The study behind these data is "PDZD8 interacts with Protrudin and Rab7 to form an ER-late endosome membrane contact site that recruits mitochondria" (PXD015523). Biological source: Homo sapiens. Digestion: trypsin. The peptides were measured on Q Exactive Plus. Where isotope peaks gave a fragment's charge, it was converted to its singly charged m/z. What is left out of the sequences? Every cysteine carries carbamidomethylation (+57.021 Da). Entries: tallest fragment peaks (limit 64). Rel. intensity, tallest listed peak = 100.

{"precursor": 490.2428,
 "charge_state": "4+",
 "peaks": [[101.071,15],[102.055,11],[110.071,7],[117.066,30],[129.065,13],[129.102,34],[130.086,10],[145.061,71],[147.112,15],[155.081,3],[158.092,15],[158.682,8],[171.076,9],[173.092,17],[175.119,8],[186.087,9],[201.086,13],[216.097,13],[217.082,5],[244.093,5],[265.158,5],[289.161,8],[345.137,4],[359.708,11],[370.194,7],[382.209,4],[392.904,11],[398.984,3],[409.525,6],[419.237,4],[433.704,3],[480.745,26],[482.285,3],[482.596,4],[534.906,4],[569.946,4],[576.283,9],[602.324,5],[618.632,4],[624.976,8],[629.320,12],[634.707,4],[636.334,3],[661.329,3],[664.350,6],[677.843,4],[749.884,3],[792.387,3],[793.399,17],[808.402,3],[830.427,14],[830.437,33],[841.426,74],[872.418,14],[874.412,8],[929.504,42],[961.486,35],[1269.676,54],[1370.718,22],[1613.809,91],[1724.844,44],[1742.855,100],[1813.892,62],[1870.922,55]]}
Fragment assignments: 1742.855 y16 | 1613.809 y15 | 145.061 b2 | 1813.892 y17 | 1870.922 y18 | 1269.676 y12 | 1724.844 y16-18 | 929.504 y9 | 129.102 y1-18 | 830.437 y8 | 117.066 a2 | 1370.718 y13 | 173.092 int AE-28 | 101.071 Q immonium | 147.112 y1 | 129.065 int GA | 201.086 int AE | 216.097 b3 | 102.055 E immonium | 130.086 y1-17 | 244.093 int DQ | 345.137 b4 | 749.884 y14^2+
Top candidate: SGAEDQTPKDVPNKSGAEK
Estimated confidence: 99%
Chemical formula: C80H132N24O33
Theoretical neutral mass: 1956.9389 Da
Error: +1.6 ppm
Matched intensity: 66%
Bond coverage: 10 of 18
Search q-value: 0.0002
From protein: Trans-Golgi network integral membrane protein 2 (TGOLN2, O43493)
Residues: 196-214
Neutral mass: 1956.942 Da
Residues the ladder does not order: P8-D10, P12-E18